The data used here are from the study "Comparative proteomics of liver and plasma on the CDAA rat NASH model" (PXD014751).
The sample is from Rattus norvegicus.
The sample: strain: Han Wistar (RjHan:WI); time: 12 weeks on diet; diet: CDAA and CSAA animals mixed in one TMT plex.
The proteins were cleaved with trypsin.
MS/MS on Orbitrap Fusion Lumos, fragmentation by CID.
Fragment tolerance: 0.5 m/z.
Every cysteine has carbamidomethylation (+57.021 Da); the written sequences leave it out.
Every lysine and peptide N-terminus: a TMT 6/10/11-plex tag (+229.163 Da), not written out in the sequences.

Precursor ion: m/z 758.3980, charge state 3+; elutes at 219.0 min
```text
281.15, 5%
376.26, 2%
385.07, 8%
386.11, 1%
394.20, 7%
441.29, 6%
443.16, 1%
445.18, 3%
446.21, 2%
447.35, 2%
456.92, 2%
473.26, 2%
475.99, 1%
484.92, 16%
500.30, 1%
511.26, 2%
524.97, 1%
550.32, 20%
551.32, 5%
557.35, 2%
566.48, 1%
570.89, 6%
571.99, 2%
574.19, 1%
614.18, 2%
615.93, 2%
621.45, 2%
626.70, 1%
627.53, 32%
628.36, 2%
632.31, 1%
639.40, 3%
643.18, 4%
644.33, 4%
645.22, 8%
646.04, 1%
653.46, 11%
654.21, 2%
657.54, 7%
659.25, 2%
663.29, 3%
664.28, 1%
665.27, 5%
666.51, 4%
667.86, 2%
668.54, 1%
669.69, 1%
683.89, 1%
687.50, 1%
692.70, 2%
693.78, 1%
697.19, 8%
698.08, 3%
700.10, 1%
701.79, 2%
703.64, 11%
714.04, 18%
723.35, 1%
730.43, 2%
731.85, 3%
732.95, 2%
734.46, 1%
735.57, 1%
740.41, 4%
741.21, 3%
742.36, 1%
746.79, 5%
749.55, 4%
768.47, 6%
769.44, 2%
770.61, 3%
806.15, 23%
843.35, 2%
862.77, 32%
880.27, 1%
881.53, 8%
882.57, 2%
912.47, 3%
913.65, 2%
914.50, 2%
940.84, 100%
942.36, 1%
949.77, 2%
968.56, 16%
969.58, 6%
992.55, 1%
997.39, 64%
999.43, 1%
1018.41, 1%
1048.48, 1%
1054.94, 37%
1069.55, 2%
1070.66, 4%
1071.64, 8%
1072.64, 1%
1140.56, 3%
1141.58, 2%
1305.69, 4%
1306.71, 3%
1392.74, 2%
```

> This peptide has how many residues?
Number of residues: 18.

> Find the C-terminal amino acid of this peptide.
That is phenylalanine (F).

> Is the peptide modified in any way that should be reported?
No modification to report.

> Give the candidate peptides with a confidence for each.
APLQELSPSEEEALRLDF
Conf.: almost certain, 99%

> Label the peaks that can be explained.
281.15 -> y2 | 394.20 -> y3 | 550.32 -> y4 | 663.29 -> y5 | 1305.69 -> y11 | 653.46 -> y11++ | 639.40 -> b4 | 768.47 -> b5 | 881.53 -> b6 | 968.56 -> b7 | 484.92 -> b7++ | 770.61 -> b12++ | 806.15 -> b13++ | 862.77 -> b14++ | 940.84 -> b15++ | 997.39 -> b16++ | 1054.94 -> b17++ | 376.26 -> y3-H2O | 644.33 -> y11-H2O++ | 621.45 -> b4-H2O | 697.19 -> y12++ or b11-H2O++ | 551.32 -> y4 iso1 | 664.28 -> y5 iso1 | 769.44 -> b5 iso1 | 882.57 -> b6 iso1 | 969.58 -> b7 iso1 | 1306.71 -> y11 iso1

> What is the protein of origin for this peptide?
4-hydroxy-2-oxoglutarate aldolase, mitochondrial (Hoga1, A6JHA2), residues 298 to 315.

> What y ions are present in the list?
y2, y3, y4, y5 and y11.

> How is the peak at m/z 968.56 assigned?
That's b7 at m/z 968.56, in other words the first 7 residues (APLQELS), charge 1+.